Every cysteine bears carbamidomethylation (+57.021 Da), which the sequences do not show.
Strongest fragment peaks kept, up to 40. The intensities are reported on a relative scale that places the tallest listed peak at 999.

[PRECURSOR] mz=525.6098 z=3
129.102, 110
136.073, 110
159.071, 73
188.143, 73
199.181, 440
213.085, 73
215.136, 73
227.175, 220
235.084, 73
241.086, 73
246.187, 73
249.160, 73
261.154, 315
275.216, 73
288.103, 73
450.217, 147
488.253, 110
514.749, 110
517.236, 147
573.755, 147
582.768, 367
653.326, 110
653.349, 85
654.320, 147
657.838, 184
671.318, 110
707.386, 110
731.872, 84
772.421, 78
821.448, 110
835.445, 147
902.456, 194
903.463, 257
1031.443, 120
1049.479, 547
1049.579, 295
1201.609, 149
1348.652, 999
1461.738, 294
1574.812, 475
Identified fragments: 261.15 is y_2 +NK; 582.77 is y_10++; 1348.65 is y_12 +AI; 1461.74 is y_13 +L; 227.18 is b_2 +IL; 821.45 is b_8; 657.84 is b_12++; 129.10 is y_1-H2O; 573.76 is y_10-H2O++; 199.18 is a_2; 1574.81 is precursor
Possible peptides:
1. ILAIHGESSKYDNK (confidence 90%)
Chemical formula: C69H111N19O23 | Error: -1.6 ppm | Bond coverage: 5 of 13 | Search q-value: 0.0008 | Observed mass: 1573.808 Da | Residues the ladder does not order: A3-I4, H5-S8, S9-D12, N13-K14

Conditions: Sample conditions: organism: Schwanniomyces etchellsii; strain: CECT 11406; material: yeast cells. The protein sample was treated with trypsin for digestion. Mass spectrometer: TripleTOF 6600+.